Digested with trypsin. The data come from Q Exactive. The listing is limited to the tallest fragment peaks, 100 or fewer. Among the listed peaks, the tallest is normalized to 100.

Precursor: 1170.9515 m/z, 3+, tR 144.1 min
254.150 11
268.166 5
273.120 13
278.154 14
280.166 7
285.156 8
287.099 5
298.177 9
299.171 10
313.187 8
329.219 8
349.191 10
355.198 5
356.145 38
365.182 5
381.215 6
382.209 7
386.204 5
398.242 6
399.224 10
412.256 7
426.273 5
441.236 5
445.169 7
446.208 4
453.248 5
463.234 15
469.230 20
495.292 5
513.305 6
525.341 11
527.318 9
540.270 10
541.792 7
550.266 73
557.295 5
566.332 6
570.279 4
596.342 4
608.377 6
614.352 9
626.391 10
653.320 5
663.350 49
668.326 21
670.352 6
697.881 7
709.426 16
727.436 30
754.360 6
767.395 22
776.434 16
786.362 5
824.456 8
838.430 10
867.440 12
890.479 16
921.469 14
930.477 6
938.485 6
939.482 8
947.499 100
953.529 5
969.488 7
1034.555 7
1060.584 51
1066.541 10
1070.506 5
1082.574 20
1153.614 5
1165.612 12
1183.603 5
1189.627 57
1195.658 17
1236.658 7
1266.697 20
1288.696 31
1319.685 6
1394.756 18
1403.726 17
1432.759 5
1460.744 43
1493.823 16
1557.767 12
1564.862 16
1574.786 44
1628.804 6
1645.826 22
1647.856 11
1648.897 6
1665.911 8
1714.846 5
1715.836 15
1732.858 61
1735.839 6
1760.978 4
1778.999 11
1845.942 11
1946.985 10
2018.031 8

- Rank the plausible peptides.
  LSKPVTTPEEIAQVATISANGDVEIGNIISNAMK - firm

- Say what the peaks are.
  947.50 y9 | 550.27 y5 | 1732.86 y17 | 1189.63 y11 | 1060.58 y10 | 663.35 y6 | 1574.79 y15 | 1460.74 y14 | 356.15 internal-PEE | 1288.70 y12 | 727.44 b7 | 1645.83 y16 | 668.33 internal-PEEIAQ | 1082.57 b10 | 1266.70 b12 | 469.23 internal-PEEI | 1394.76 b13 | 1195.66 b11 | 1403.73 y13 | 1493.82 b14 | 890.48 y8 | 709.43 b7-H2O | 776.43 y7 | 1564.86 b15 | 1715.84 y17-NH3 | 463.23 y4 | 278.15 y2 | 273.12 internal-SAN | 1557.77 y15-NH3 | 1845.94 y18 | 525.34 b5 | 1779.00 b17 | 299.17 internal-AQV | 349.19 y3 | 1946.99 y19 | 399.22 internal-PVTT | 626.39 b6 | 540.27 internal-PEEIA | 298.18 internal-PVT | 313.19 internal-SKP | 2018.03 y20 | 824.46 b16-H2O^2 | 1665.91 b16 | 285.16 internal-IGN | 329.22 b3 | 697.88 b13^2 | 412.26 internal-SKPV | 280.17 internal-PVT-H2O | 541.79 b10^2 | 1648.90 b16-NH3 | 1628.80 y16-NH3 | 398.24 internal-IGNI | 930.48 y9-NH3 | 608.38 b6-H2O | 426.27 b4 | 1714.85 y17-H2O | 386.20 internal-ISAN | 953.53 b9 | 287.10 internal-NGD | 1760.98 b17-H2O | 446.21 y4-NH3

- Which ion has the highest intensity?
  m/z 947.499 is due to y9, that is, the last 9 residues (GNIISNAMK), charge 1+.

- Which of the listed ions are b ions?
  b3, b4, b5, b6, b7, b9, b10, b11, b12, b13, b14, b15, b16 and b17.